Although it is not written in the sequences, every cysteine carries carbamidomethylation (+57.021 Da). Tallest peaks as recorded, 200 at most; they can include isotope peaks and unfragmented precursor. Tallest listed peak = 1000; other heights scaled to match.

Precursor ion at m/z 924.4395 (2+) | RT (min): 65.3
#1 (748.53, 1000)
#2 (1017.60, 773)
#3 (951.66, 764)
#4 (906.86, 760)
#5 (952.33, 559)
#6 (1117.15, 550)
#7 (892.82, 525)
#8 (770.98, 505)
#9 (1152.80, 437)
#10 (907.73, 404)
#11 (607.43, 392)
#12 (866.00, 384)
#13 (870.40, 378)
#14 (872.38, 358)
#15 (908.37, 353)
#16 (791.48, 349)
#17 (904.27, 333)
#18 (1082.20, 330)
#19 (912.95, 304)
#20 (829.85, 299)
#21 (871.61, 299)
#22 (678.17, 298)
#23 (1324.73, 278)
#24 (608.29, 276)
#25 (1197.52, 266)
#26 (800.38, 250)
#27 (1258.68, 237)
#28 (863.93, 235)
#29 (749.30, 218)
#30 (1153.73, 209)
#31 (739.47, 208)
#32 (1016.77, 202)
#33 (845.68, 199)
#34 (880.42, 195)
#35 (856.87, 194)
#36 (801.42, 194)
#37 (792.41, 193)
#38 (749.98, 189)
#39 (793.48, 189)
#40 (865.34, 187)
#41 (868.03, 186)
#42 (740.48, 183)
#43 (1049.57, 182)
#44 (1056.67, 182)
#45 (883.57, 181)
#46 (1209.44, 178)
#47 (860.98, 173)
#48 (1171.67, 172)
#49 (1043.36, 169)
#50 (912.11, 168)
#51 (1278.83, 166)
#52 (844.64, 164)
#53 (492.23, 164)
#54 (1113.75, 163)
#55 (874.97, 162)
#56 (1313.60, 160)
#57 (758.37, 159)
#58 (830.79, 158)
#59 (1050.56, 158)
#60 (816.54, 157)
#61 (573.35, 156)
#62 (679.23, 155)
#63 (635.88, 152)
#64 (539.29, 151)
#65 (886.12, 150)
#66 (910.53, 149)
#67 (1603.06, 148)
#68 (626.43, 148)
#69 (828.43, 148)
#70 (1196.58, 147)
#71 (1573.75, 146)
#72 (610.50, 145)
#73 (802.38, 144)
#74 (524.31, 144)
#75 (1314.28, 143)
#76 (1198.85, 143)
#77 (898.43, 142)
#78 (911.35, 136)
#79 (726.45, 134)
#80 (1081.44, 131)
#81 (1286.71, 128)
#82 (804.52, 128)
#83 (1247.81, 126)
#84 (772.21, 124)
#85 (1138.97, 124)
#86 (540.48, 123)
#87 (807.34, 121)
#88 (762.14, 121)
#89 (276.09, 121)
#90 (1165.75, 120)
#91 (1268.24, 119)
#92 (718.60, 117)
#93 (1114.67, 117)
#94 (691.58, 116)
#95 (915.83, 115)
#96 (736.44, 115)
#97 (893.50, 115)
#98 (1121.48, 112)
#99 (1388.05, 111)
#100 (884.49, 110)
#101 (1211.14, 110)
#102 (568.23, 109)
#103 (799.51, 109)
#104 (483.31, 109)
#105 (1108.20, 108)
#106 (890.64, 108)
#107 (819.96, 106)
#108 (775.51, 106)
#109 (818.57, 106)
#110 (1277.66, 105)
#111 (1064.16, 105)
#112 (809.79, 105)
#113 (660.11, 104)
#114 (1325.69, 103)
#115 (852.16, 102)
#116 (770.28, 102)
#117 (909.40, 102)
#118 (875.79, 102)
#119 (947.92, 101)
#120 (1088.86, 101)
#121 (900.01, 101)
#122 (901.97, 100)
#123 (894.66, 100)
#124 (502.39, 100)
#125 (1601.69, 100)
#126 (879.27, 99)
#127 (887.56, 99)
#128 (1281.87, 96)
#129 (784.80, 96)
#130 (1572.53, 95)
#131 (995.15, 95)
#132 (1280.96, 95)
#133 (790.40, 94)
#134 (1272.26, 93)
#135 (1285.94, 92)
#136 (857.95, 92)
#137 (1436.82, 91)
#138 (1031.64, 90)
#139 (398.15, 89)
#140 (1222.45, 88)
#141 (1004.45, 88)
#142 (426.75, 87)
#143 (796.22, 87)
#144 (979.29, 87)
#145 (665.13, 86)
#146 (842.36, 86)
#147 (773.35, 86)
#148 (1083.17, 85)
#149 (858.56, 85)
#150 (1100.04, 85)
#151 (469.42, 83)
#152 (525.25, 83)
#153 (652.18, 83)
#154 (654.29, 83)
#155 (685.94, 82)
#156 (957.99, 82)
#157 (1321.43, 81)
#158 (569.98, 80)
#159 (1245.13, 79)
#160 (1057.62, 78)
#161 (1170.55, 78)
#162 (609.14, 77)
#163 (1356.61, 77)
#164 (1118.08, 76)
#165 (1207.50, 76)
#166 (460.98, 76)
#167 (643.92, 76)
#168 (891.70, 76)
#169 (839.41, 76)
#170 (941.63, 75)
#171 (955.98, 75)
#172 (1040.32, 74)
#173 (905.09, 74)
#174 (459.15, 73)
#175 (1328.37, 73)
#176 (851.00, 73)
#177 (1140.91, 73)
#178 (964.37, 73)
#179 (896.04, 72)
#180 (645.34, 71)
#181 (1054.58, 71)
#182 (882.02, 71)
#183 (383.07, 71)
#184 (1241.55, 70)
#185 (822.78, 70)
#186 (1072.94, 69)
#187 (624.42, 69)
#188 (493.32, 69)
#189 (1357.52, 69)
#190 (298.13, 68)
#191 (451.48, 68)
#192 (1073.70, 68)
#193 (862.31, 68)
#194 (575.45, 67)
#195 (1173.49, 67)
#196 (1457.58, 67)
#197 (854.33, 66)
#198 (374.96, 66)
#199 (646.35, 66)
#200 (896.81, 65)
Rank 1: FVGGYQFEELADTDTR
Estimated confidence: 90%
Mods: none
Precursor mass error: +14.7 ppm
Explained intensity: 10%
Backbone bonds with an ion: 11 of 15
Precursor neutral mass: 1846.864 Da
Order taken from the database: G3-Y5, D14-R16
Matched peaks:
607.43 y5
791.48 y7
1324.73 y11
792.41 y7 M+1
1049.57 y9
492.23 y4
910.53 b8-H2O
1196.58 y10
524.31 b5
276.09 y2 or a3
799.51 b7
1325.69 y11 M+1
1601.69 y14
1170.55 b10
1356.61 b12
460.98 y8++
851.00 y15++
1241.55 b11
624.42 a6
493.32 y4 M+1
1357.52 b12 M+1
1457.58 b13

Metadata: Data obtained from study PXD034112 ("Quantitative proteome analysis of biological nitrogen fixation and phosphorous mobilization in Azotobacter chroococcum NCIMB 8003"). Recorded for this sample: organism: Azotobacter chroococcum; strain: NCIMB 8003; material: cells. The peptides come from proteins digested with trypsin. The measurements used Orbitrap Fusion as the mass spectrometer and CID for fragmentation. MS2 resolution: low (0.5 m/z tolerance).